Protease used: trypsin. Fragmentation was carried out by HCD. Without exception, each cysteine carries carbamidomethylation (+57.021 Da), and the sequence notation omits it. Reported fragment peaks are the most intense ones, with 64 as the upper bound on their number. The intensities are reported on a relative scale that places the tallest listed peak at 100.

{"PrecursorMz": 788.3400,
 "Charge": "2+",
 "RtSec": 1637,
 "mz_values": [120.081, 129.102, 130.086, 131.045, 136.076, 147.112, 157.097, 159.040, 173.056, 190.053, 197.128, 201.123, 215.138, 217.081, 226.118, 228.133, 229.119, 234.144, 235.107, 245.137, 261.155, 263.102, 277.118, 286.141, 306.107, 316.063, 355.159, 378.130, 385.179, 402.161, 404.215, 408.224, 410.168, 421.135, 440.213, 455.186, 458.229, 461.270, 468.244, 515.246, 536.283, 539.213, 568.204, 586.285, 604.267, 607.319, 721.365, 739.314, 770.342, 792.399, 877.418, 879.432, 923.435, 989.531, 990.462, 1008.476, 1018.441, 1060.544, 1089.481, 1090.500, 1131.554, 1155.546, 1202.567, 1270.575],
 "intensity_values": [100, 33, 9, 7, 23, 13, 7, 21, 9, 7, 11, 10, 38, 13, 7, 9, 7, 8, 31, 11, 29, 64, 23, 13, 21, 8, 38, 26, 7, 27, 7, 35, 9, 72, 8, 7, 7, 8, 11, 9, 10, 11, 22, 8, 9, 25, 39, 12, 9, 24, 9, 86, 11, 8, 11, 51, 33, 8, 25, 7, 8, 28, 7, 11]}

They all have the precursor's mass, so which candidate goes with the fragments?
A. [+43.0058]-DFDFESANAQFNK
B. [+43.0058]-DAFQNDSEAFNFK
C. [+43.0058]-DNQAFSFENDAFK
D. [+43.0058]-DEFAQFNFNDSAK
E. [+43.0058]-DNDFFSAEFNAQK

It is A, [+43.0058]-DFDFESANAQFNK. Matched fragment ions of the b and y series: 15 for A, 3 for B, 2 for C, 2 for D and 3 for E.

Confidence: 0.99
Peak annotations:
120.08 → immonium F
879.43 → y8
421.14 → b3
263.10 → int. FD
1008.48 → y9
721.37 → y6
408.22 → y3
129.10 → y1-H2O
235.11 → int. FD-CO
261.16 → y2
1155.55 → y10
402.16 → int. ESAN
607.32 → y5
792.40 → y7
277.12 → int. FE
568.20 → b4
159.04 → b1
306.11 → b2
217.08 → int. ES
147.11 → y1
1270.58 → y11
539.21 → int. FDFE
990.46 → y9-H2O
536.28 → y4
130.09 → y1-NH3
410.17 → int. FDF
131.05 → a1